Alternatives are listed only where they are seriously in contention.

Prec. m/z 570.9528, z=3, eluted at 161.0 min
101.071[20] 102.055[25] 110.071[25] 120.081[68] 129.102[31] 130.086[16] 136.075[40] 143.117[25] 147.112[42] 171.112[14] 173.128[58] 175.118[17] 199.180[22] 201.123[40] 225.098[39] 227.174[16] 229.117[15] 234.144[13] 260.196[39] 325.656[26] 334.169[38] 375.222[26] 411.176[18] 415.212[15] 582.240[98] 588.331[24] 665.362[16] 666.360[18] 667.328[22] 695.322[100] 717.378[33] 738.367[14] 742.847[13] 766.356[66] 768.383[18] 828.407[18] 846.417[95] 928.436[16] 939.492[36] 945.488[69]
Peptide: SHWGNIAVEENVDLK
Assignment confidence: 99%
Monoisotopic mass: 1709.8373 Da | Precursor error: -0.4 ppm | Matched intensity: 66% | Bond coverage: 11 of 14 | Protein match: Dolichyl-diphosphooligosaccharide--protein glycosyltransferase subunit 1 (RPN1, P04843) | Organism: Homo sapiens | Observed mass: 1709.837 Da
Annotated peaks:
ion	m/z
Imm-E	102.055
Imm-H	110.071
y1-H2O+	129.102
y1-NH3+	130.086
int AV-CO	143.117
y1+	147.112
int AV	171.112
int VE-CO	201.123
b2+	225.098
int VE	229.117
y2+	260.196
y3+	375.222
b3+	411.176
b5+	582.240
y5+	588.331
a6+	667.328
b6+	695.322
y6+	717.378
a7+	738.367
b7+	766.356
y7-H2O+	828.407
y7+	846.417
y8+	945.488

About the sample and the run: The sample material stems from Homo sapiens. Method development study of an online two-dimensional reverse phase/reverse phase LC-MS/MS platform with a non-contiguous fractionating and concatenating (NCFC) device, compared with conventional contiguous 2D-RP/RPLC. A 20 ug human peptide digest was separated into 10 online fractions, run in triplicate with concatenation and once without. Sample conditions: fraction: 02. Fragmentation type: HCD.